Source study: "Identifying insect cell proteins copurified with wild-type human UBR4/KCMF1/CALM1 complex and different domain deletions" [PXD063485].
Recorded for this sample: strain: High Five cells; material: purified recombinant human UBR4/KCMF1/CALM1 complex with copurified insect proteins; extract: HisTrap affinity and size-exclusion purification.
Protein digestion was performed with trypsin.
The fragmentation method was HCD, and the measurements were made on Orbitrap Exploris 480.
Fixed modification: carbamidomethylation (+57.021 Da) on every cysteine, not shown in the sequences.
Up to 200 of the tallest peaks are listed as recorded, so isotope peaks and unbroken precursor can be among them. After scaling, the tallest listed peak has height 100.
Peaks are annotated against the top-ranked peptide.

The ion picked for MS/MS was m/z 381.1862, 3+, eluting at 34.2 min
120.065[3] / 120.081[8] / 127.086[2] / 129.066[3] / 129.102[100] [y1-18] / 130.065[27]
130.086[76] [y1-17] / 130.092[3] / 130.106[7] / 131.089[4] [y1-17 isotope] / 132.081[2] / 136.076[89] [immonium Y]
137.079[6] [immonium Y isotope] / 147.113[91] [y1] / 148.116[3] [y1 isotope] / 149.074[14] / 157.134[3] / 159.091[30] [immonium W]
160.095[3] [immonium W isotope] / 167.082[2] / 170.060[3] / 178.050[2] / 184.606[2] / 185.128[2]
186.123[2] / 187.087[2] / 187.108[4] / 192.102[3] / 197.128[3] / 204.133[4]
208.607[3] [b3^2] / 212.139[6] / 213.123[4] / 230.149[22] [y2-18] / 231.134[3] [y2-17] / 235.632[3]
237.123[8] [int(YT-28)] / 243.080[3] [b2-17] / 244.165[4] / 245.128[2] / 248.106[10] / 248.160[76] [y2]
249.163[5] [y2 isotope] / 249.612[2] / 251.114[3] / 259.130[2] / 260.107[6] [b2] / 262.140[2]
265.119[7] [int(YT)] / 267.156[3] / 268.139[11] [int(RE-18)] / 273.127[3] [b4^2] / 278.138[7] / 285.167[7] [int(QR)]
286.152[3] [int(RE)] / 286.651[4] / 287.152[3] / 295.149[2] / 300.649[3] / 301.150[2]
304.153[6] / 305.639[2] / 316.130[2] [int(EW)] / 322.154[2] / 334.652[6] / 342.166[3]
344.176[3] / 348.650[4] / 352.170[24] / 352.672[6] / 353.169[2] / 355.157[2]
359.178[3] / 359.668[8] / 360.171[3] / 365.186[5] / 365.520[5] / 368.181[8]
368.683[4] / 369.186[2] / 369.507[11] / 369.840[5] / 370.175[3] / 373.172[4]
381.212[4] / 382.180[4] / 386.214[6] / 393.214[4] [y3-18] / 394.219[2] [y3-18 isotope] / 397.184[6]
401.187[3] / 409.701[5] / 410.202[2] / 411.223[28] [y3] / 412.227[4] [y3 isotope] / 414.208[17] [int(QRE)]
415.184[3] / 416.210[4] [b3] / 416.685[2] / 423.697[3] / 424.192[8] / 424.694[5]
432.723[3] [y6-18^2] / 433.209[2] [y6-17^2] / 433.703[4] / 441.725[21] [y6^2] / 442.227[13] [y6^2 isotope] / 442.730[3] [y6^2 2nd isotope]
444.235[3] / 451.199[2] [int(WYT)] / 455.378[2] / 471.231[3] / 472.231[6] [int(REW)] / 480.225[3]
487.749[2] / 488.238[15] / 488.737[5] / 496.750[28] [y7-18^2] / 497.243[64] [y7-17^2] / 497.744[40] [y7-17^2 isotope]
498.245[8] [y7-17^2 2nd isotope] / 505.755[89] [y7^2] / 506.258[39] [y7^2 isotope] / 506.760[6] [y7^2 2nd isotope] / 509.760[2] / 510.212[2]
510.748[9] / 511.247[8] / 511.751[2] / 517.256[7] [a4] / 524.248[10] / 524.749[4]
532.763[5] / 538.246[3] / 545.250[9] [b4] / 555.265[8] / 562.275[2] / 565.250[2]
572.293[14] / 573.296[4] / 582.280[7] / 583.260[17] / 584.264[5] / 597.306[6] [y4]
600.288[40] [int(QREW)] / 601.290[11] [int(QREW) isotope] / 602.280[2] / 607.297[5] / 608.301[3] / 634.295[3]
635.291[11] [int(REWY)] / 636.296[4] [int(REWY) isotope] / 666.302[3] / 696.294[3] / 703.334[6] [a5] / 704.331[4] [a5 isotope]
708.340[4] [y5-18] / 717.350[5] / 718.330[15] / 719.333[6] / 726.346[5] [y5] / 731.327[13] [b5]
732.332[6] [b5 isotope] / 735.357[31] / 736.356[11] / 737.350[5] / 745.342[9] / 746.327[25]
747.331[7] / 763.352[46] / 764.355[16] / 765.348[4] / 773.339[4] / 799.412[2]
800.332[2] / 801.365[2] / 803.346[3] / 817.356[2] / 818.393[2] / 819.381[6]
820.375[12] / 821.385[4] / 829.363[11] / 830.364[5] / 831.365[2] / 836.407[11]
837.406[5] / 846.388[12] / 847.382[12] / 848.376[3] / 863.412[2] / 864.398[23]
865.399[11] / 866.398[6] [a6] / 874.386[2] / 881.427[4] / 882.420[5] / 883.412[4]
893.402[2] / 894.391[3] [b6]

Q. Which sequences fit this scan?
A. MQREWYTK
ID confidence: firm, 99%

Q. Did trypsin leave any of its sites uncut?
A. 1 missed, following R3.

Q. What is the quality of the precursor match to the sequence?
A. Calculation gives m/z 381.1868, hence an error of -1.6 ppm.